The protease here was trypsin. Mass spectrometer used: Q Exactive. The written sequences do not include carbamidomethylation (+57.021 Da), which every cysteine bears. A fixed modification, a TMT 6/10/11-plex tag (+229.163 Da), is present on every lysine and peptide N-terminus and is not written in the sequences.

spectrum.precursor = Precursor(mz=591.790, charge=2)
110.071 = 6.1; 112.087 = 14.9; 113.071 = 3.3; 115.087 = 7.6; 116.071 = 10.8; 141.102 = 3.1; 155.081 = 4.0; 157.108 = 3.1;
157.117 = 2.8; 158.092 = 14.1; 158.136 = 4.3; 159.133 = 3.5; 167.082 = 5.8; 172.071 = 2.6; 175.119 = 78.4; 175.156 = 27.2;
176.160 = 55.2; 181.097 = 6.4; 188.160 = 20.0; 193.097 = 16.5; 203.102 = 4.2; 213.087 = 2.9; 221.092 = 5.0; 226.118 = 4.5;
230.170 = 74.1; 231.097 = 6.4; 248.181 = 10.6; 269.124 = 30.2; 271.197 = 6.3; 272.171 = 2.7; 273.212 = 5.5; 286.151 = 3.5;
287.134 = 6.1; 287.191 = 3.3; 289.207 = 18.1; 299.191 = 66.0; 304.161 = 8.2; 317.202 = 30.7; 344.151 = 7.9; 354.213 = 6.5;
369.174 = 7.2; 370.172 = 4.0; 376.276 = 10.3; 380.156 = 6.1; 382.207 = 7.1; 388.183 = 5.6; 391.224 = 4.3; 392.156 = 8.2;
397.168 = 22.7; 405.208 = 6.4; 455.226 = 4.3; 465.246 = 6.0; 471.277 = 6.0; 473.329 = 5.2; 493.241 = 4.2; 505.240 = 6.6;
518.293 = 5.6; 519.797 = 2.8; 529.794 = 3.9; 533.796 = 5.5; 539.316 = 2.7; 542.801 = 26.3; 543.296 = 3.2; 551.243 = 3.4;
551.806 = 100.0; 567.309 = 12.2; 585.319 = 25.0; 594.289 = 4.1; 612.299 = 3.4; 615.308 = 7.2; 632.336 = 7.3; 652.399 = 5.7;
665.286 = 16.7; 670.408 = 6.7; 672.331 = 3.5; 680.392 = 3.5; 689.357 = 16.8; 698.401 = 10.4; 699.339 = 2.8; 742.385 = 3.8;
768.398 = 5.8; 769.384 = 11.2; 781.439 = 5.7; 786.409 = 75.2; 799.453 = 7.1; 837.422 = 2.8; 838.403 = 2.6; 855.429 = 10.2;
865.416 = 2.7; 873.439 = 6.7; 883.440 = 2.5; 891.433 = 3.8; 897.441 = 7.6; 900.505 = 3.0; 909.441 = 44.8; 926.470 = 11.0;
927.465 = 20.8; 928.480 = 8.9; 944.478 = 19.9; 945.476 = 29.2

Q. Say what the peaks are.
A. 175.12 = y1 +R, 304.16 = y2 +E, 405.21 = y3 +T, 518.29 = y4 +L, 632.34 = y5 +N, 689.36 = y6 +G, 786.41 = y7 +P, 397.17 = b1 +S[Phospho], 551.24 = b3 +PG, 665.29 = b4 +N, 157.11 = y1-H2O, 158.09 = y1-NH3, 286.15 = y2-H2O, 287.13 = y2-NH3, 388.18 = y3-NH3, 615.31 = y5-NH3, 672.33 = y6-NH3, 768.40 = y7-H2O, 769.38 = y7-NH3, 567.31 = b4-H3PO4, 680.39 = b5-H3PO4, 781.44 = b6-H3PO4, 369.17 = a1, 542.80 = precursor-H3PO4^2+, 269.12 = internal PGN, 382.21 = internal PGNL, 612.30 = internal PGNLTE, 112.09 = imm. R-NH3, 230.17 = tag ion

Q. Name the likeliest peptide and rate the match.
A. S[Phospho]PGNLTER
Assignment confidence: very strong, 99%
Alternative assignments: none close

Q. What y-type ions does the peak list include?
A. y1, y2, y3, y4, y5, y6 and y7.